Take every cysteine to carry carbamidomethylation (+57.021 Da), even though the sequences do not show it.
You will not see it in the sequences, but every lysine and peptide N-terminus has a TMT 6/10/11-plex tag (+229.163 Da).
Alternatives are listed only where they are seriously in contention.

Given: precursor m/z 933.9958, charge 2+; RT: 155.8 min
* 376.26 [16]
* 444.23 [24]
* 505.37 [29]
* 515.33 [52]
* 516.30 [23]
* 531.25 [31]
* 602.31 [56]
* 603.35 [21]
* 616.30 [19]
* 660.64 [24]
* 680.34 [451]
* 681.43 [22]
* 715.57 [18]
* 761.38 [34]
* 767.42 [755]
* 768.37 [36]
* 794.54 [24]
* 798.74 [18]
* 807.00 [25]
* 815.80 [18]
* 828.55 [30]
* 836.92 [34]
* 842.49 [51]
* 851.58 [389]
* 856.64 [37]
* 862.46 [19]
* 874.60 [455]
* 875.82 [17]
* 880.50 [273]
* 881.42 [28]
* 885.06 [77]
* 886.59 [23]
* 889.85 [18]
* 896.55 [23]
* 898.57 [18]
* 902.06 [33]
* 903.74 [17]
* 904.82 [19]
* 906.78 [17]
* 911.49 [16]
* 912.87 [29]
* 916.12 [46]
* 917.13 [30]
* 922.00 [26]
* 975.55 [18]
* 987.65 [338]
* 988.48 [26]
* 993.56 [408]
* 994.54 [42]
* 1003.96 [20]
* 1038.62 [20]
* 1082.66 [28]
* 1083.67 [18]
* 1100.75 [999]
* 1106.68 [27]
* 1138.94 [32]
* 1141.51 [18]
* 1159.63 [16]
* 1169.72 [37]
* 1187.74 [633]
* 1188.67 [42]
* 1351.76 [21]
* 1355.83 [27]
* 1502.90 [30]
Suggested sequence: QASSGTIILSPAM[Oxidation]QAF (99%)
Modified residues: oxidation on M13
Calculated mass: 1865.9760 Da
Bonds covered: 9 of 15
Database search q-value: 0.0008
Species: Homo sapiens
Measured neutral mass: 1865.977 Da
Annotated peaks:
y(6): 680.34
y(7): 767.42
y(8): 880.50
y(9): 993.56
y(10): 1106.68
y(13): 1351.76
b(4): 603.35
b(6): 761.38
b(7): 874.60
b(8): 987.65
b(9): 1100.75
b(10): 1187.74
b(12): 1355.83
b(13): 1502.90
y(8)-H2O: 862.46
y(9)-H2O: 975.55
b(7)-H2O: 856.64
b(9)-H2O: 1082.66
b(10)-H2O: 1169.72
y(6)+i: 681.43
y(7)+i: 768.37
y(8)+i: 881.42
b(8)+i: 988.48
y(9)+i: 994.54
b(10)+i: 1188.67

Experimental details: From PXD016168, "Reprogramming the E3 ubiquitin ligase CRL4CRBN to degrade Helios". In terms of species, the sample is from Homo sapiens. Sample conditions: run type: fraction series; strain: Jurkat; material: cells; health: T-cell acute lymphoblastic leukemia cell line; time: 4 hours; tmt channels: vehicle (DMSO) x3, ALV1 1 µM, ALV2 1 µM; fraction: 23. Enzyme: trypsin. The fragmentation method was CID, and the measurements were made on Orbitrap Fusion Lumos. Low-resolution MS/MS; allow 0.5 m/z on fragment masses.